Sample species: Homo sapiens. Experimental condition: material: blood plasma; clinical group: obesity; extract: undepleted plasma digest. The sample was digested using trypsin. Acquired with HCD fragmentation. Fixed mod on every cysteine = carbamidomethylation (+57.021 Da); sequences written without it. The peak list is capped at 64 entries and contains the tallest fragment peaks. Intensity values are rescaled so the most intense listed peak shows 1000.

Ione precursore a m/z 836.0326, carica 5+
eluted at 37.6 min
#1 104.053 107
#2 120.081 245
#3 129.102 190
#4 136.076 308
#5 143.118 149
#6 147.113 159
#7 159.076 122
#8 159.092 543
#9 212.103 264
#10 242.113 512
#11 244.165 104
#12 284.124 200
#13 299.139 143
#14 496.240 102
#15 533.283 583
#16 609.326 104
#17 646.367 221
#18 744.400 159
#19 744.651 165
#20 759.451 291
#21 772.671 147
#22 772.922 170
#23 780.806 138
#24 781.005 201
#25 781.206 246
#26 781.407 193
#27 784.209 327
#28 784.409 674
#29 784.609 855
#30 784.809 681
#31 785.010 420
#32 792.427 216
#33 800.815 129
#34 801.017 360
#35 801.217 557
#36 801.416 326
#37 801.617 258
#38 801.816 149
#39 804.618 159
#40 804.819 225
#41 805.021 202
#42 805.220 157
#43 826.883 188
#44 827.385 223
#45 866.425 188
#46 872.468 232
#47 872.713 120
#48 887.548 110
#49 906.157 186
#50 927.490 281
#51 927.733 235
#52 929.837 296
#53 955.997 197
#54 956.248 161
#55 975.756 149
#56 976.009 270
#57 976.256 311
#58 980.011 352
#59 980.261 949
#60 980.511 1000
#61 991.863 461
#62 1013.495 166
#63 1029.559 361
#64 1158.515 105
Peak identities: y4 = 533.28; y5 = 646.37; y6 = 759.45; y7 = 887.55; y20^3+ = 872.47; y21^3+ = 906.16; y22^3+ = 929.84; y23^3+ = 991.86; y24^3+ = 1029.56; y32^5+ = 784.21; b2 = 159.08; b3-H2O = 242.11; imm(M) = 104.05; imm(F) = 120.08; imm(Y) = 136.08; imm(W) = 159.09; y32^5+ 13C = 784.41; y32^5+ 13C2 = 784.61; y32^5+ 13C3 = 784.81
Match: ASTPNGYDNGIIWATWKTRWYSMKKTTMKIIPFNR - 0.90
Modifications: none
Formula: C192H291N51O50S2
Precursor mass error: +0.7 ppm
Intensity explained: 40%
From protein: Fibrinogen gamma chain (FGG, P02679)
Position in protein: 383-417
Species: Homo sapiens
Observed mass: 4175.127 Da
Order not fixed by the main ion series: A1-S2, P4-I11, W16-M28, P32-R35